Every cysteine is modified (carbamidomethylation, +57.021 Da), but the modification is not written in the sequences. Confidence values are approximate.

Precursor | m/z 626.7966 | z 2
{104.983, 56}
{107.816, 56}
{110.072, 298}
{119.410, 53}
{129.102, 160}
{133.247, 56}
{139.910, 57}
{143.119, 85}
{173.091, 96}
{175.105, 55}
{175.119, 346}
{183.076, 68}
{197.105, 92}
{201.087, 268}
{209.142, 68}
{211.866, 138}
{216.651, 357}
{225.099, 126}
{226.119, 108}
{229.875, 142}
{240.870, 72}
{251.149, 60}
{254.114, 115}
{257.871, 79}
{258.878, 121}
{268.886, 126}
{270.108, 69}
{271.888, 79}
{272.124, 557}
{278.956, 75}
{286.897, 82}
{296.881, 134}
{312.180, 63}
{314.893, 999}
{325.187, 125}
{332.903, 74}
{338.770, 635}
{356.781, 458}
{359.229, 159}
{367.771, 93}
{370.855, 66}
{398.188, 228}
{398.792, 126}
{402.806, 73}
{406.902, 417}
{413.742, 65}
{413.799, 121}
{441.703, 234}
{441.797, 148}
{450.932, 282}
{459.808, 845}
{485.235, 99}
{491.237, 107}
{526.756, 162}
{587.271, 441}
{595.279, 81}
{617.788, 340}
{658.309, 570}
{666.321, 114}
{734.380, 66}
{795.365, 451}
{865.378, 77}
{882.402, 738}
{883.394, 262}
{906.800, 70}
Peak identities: 110.072 -> immonium H | 173.091 -> a2 | 175.119 -> y1 | 183.076 -> b2-H2O | 197.105 -> internal SH-CO | 201.087 -> b2 | 225.099 -> internal SH | 254.114 -> b3-H2O | 272.124 -> b3 | 312.180 -> y2 | 398.188 -> y7²⁺ | 441.703 -> y8²⁺ | 491.237 -> y9²⁺ | 526.756 -> y10²⁺ | 587.271 -> y5 | 595.279 -> b6 | 617.788 -> prec-H2O²⁺ | 658.309 -> y6 | 666.321 -> b7 | 795.365 -> y7 | 865.378 -> y8-NH3 | 882.402 -> y8
ID: EAAVSHAGSMHR
Match confidence: 99%
Other possibilities: none
Theoretical neutral mass: 1251.5779 Da; Matched intensity: 43%; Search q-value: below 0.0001; Source protein: Nck-associated protein 1 (Nckap1, P28660); Protein positions: 329-340; Protein's organism: Mus musculus; Neutral mass: 1251.579 Da; Stretches of unproven order: E1-A2, G8-M10

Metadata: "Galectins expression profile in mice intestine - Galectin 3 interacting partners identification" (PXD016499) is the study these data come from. organism=Mus musculus. Conditions of this sample: strain: C57BL/6; material: jejunum enterocytes. Digestion protease: trypsin. Precursor fragmentation: HCD.